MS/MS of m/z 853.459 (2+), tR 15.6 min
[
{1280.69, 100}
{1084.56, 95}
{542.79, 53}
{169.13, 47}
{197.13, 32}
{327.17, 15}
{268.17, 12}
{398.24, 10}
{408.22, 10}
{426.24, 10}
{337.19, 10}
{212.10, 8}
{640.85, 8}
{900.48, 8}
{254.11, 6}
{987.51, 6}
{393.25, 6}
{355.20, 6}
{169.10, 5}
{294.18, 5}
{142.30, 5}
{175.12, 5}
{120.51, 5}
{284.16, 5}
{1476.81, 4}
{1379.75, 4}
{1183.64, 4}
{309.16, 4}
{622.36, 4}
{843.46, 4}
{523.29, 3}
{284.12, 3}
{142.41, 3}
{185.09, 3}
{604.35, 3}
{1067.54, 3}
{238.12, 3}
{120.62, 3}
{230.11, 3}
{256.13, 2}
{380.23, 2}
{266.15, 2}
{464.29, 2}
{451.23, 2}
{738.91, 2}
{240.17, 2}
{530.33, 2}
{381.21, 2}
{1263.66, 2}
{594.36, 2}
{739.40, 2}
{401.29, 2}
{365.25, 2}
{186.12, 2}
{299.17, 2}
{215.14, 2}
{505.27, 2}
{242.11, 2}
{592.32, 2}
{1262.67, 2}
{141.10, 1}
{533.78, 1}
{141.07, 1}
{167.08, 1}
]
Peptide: ASAPVPVPSGPSEELLR
Certainty: 0.99
Elemental formula: C75H124N20O25
Bond coverage: 11 of 16
Ions assigned: 175.12 -> y_1, 401.29 -> y_3, 530.33 -> y_4, 843.46 -> y_7, 900.48 -> y_8, 987.51 -> y_9, 1084.56 -> y_10, 542.79 -> y_10++, 1183.64 -> y_11, 592.32 -> y_11++, 1280.69 -> y_12, 640.85 -> y_12++, 1379.75 -> y_13, 1476.81 -> y_14, 738.91 -> y_14++, 230.11 -> b_3, 327.17 -> b_4, 426.24 -> b_5, 523.29 -> b_6, 622.36 -> b_7, 1067.54 -> y_10-NH3, 533.78 -> y_10-H2O++, 1262.67 -> y_12-H2O, 1263.66 -> y_12-NH3, 141.07 -> b_2-H2O, 212.10 -> b_3-H2O, 309.16 -> b_4-H2O, 408.22 -> b_5-H2O, 505.27 -> b_6-H2O, 604.35 -> b_7-H2O, 299.17 -> a_4, 398.24 -> a_5, 594.36 -> a_7, 141.10 -> internal AP-CO, 167.08 -> internal PS-H2O, 169.10 -> internal AP, 169.13 -> internal PV-CO, 185.09 -> internal PS, 197.13 -> internal PV, 238.12 -> internal SAP-H2O, 242.11 -> internal PSG, 256.13 -> internal SAP, 266.15 -> internal VPS-H2O, 268.17 -> internal APV, 284.16 -> internal VPS, 294.18 -> internal PVP, 355.20 -> internal SAPV, 381.21 -> internal PVPS, 393.25 -> internal PVPV

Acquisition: Single run from the rat cardiomyoblast cell line H9c2, labelled GA. The sample: strain: H9c2. Digestion of the proteins employed trypsin. The method of fragmentation was HCD.